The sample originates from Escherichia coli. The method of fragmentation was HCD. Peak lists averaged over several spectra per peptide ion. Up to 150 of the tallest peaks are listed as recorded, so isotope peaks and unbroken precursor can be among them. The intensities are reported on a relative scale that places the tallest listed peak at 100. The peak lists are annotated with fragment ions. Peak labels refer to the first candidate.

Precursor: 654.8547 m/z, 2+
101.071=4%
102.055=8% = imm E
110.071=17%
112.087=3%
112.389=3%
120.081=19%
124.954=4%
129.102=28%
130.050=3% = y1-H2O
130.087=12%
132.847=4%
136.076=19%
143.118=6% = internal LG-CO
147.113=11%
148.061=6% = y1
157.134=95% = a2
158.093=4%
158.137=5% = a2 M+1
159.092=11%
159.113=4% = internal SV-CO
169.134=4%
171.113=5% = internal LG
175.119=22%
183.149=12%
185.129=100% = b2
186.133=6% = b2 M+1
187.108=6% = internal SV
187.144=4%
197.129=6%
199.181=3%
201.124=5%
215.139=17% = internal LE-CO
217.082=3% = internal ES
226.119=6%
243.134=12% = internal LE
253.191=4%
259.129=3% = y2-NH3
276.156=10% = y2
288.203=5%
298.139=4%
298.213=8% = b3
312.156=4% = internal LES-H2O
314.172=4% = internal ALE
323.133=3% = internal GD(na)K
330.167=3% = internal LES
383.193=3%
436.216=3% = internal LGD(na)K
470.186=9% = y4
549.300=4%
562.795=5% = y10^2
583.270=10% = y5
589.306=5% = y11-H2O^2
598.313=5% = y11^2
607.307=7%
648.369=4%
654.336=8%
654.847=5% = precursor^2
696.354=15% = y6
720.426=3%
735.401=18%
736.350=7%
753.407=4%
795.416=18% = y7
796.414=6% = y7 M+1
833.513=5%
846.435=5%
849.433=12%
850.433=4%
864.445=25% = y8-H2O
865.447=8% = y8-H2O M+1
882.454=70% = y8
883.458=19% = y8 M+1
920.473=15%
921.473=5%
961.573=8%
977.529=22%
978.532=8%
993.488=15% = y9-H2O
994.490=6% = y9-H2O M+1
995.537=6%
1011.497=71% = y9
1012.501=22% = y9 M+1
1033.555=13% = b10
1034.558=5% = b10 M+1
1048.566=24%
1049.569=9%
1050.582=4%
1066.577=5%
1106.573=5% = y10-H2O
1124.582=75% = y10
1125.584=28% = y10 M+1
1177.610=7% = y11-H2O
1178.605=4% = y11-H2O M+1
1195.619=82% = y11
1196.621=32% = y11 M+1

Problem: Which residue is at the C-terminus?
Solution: Glutamate, written E.

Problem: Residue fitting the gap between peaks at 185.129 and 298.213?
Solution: Observed 113.084, residue mass 113.084, matched to leucine or isoleucine (L/I).

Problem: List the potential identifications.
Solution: IALESVLLGDKE and a sodium ion in place of a proton (+21.982 Da), position not fixed by the fragments (prob. 99%)

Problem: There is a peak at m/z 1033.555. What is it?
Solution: m/z 1033.555 is identified as b10, representing the first 10 residues (IALESVLLGD), charge 1+.

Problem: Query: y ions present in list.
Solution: y1, y2, y4, y5, y6, y7, y8, y9, y10 and y11.

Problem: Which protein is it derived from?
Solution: Purine nucleoside phosphorylase DeoD-type (deoD, P0ABP8), residues 228 to 239.